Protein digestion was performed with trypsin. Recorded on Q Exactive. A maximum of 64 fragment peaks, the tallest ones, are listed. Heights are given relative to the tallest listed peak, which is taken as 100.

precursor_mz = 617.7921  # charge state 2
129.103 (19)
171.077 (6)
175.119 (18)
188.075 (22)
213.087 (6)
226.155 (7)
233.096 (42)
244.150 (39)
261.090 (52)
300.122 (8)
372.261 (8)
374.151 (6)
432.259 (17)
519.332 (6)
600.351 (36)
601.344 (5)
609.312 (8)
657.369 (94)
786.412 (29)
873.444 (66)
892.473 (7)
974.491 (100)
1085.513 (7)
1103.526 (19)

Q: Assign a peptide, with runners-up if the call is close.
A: METSEGPASGLR
Match probability: 99%
Other contenders: none found

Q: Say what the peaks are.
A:
y1: 175.119
y4: 432.259
y6: 600.351
y7: 657.369
y8: 786.412
y9: 873.444
y10: 974.491
y11: 1103.526
b2: 261.090
a2: 233.096

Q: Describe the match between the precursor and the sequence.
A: Since the calculated m/z is 617.7903, the error works out to +3.0 ppm.

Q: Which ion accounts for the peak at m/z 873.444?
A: m/z 873.444, ion y9, the last 9 residues (SEGPASGLR), charge 1+.

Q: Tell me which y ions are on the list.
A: y1, y4, y6, y7, y8, y9, y10 and y11.